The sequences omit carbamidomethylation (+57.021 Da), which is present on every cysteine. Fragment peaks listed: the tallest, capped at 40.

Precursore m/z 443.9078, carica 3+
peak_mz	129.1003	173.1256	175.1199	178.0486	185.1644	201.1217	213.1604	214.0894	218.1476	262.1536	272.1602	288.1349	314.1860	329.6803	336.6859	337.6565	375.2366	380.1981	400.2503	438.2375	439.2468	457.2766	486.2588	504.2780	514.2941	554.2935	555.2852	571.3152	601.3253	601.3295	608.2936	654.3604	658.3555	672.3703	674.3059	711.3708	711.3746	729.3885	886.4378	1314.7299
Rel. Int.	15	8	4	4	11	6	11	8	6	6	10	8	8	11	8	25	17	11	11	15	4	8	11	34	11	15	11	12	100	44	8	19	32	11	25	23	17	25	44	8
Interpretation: KTVAGNTGPELSR, probability 0.99
Elemental formula: C55H96N18O20
Calculated monoisotopic mass: 1328.7048 Da
Error: -2.4 ppm
Matched intensity: 49%
Observed mass: 1328.702 Da
Residues the ladder does not order: K1-A4
Fragment ions: {"175.1199": "y1", "201.1217": "internal TV", "262.1536": "y2", "272.1602": "internal TVA", "329.6803": "y6++", "336.6859": "b7++", "375.2366": "y3", "380.1981": "y7++", "400.2503": "b4", "438.2375": "parent-NH3+++", "457.2766": "b5", "486.2588": "y4-H2O", "504.2780": "y4", "554.2935": "b6-NH3", "571.3152": "b6", "601.3295": "y5", "654.3604": "b7-H2O", "658.3555": "y6", "672.3703": "b7", "711.3746": "b8-H2O", "729.3885": "b8"}

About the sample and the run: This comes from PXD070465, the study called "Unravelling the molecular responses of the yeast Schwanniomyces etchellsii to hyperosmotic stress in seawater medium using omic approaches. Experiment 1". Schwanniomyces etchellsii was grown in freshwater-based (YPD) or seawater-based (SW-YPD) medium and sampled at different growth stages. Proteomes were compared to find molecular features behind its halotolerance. Sample conditions: organism: Schwanniomyces etchellsii; strain: CECT 11406; material: yeast cells. The digesting enzyme was trypsin. Data acquired on TripleTOF 6600+.